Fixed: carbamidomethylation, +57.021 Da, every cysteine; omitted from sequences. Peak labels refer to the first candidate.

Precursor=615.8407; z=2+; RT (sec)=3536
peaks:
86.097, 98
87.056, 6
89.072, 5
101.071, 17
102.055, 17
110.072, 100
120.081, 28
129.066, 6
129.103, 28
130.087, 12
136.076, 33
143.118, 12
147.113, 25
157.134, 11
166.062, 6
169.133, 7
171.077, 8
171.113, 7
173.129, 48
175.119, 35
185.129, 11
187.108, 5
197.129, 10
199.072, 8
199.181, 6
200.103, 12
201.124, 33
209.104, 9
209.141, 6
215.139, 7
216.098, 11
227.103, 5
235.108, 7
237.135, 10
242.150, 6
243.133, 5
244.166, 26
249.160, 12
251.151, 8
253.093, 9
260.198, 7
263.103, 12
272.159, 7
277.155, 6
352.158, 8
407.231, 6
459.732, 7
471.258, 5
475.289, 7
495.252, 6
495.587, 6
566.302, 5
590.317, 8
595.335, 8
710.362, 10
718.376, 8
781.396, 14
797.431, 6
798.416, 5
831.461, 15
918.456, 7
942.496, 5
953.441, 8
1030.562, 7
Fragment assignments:
L/I immonium 86.097
a2 173.129
b2 201.124
y1-H2O 129.103
a3 244.166
y1 147.113
Q immonium 101.071
y7 831.461
y1-NH3 130.087
y6 718.376
y5 590.317
b3 272.159
y2 260.198
y4 475.289
y9 1030.562
y7-H2O^2 407.231
y8-NH3 942.496
y8-H2O^2 471.258
Top candidate: SLAQLQDSQLK
Probability: 99%
Modified residues: none
Matched intensity: 40%
Species: Mus musculus
Precursor neutral mass: 1229.667 Da

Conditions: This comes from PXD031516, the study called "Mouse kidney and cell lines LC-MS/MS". Sample origin: Mus musculus. Conditions of this sample: genotype: wild type. Proteolysis was carried out with trypsin. The fragments were produced by HCD.